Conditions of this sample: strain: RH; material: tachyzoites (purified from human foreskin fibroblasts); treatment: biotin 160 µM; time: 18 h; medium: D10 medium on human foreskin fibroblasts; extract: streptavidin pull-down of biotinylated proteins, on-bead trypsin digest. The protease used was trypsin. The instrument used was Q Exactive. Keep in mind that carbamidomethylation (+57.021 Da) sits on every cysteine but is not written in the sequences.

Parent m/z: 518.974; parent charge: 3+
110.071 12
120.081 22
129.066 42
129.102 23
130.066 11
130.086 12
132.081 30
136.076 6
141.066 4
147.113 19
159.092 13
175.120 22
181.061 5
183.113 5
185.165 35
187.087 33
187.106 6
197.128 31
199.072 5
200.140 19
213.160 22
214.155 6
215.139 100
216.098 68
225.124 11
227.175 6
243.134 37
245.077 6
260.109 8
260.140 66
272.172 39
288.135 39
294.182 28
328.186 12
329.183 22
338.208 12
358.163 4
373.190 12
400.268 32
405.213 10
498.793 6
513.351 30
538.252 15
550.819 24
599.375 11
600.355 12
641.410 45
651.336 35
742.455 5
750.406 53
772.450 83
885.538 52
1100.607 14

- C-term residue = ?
  Arginine, written R.

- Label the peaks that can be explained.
  a2 215.139
y6 772.450
int SQ 216.098
y7 885.538
y5 641.410
y2 272.172
b2 243.134
int LV-CO 185.165
y3 400.268
y4 513.351
y9²⁺ 550.819
y1 175.120
int SQI 329.183
int LV 213.160
y10²⁺ 600.355
int QIM 373.190
b3-H2O 338.208
b2-H2O 225.124
int MQ 260.109
int LL 227.175
y8-NH3²⁺ 498.793

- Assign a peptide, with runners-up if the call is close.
  ELLVSQIMQIKPR - very high

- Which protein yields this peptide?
  Rhoptry neck protein RON3 (BN1205_064400, V4YW47), residues 873 to 885.

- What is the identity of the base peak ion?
  The peak at m/z 215.139 is a2: the first 2 residues (EL), charge 1+, minus CO.